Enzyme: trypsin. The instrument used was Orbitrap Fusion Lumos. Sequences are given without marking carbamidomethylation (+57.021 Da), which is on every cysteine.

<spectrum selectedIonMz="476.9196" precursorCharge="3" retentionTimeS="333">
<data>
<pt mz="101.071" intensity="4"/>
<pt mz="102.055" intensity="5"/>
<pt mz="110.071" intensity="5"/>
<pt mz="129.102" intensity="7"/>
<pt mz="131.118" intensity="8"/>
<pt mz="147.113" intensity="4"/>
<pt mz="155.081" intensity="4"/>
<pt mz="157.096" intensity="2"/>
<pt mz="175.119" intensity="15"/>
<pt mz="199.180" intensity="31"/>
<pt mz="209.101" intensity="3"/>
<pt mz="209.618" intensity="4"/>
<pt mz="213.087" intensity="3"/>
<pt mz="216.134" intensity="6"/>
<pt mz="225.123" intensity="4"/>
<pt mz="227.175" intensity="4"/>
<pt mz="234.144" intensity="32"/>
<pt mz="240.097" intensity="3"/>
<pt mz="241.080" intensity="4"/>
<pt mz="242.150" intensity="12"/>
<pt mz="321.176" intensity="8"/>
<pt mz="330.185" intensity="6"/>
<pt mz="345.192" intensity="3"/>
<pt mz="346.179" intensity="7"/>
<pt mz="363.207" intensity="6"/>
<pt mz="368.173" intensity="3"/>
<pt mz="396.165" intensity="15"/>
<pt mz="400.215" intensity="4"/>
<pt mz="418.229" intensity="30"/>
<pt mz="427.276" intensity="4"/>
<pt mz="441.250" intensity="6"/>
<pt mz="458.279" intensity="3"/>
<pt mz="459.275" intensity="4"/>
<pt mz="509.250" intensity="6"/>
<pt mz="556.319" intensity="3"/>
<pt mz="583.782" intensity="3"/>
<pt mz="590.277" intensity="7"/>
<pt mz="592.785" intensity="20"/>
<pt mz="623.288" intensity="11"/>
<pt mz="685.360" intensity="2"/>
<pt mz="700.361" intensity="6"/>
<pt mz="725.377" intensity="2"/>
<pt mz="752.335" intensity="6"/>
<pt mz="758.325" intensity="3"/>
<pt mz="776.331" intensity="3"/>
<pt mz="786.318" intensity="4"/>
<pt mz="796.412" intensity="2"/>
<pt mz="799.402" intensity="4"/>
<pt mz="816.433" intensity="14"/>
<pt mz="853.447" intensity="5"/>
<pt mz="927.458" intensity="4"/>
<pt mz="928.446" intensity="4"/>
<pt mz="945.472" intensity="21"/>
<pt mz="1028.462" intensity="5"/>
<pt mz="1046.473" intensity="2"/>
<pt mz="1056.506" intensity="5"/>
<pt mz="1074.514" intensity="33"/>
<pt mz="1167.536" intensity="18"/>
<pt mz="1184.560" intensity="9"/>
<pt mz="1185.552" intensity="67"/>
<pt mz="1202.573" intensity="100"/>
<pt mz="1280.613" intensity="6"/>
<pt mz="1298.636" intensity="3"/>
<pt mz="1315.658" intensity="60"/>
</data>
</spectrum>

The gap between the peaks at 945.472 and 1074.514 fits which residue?
A residue mass of 129.043, that of glutamate (E), matches the observed gap of 129.042.

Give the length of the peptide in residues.
Its length is 11 residues.

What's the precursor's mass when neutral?
Neutral mass = 3 × (m/z − 1.00728) = 1427.737 Da.

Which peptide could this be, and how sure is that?
LLQEENEELRR - 99%

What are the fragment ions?
175.119 -> y(1), 816.433 -> y(6), 945.472 -> y(7), 1074.514 -> y(8), 1202.573 -> y(9), 1315.658 -> y(10), 227.175 -> b(2), 427.276 -> y(3)-NH3, 556.319 -> y(4)-NH3, 685.360 -> y(5)-NH3, 799.402 -> y(6)-NH3, 927.458 -> y(7)-H2O, 928.446 -> y(7)-NH3, 1056.506 -> y(8)-H2O, 1184.560 -> y(9)-H2O, 1185.552 -> y(9)-NH3, 592.785 -> y(9)-H2O^2+, 1298.636 -> y(10)-NH3, 199.180 -> a(2), 242.150 -> int LQ, 101.071 -> imm Q, 102.055 -> imm E

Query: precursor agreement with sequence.
The error is +0.1 ppm relative to the theoretical m/z of 476.9196.